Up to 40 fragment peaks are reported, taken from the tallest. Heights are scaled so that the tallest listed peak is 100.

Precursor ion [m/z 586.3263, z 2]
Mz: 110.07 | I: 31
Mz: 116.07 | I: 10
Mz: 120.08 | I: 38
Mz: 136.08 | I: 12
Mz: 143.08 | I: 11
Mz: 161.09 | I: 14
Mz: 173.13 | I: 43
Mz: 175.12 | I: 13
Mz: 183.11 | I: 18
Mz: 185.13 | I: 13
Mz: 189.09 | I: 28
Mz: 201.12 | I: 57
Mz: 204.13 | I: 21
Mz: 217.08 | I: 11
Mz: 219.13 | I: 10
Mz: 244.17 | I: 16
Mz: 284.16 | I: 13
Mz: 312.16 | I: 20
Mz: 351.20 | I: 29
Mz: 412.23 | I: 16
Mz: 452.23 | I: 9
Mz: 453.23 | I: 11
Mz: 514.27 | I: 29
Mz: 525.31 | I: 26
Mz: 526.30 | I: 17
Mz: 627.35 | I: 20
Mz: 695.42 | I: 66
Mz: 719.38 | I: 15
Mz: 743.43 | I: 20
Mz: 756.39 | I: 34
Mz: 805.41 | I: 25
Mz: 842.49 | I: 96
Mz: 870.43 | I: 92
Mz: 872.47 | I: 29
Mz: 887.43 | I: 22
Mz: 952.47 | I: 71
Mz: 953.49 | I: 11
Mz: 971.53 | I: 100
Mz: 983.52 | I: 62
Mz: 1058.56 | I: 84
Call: LSEFGLIQEK(+8.01)
Match confidence: secure
Mods: a heavy SILAC label on K10
Error: +0.4 ppm
Matched intensity: 48%
Cleavages seen: 6 of 9
Protein match: Complex I assembly factor ACAD9, mitochondrial (ACAD9, Q9H845)
Position in protein: 336-345
Measured neutral mass: 1170.638 Da
Peak labels: imm(F) at 120.08, a2 at 173.13, b2-H2O at 183.11, internal SE-CO at 189.09, b2 at 201.12, internal SE at 217.08, b3-H2O at 312.16, y3 at 412.23, y4 at 525.31, y6 at 695.42, y7 at 842.49, y8 at 971.53, y9 at 1058.56

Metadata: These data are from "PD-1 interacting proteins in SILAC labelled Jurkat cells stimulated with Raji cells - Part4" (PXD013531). Sample origin: Homo sapiens. Experimental condition: strain: Jurkat T cells with heavy-labelled Raji B cells; material: PD-1-OST affinity-purified complexes from cell lysate; extract: Strep-Tactin affinity purification. Enzyme: trypsin. The spectra were recorded on Orbitrap Fusion Lumos. Peaks come from MaxQuant's processed lists, in which most multiply charged fragments are given as 1+.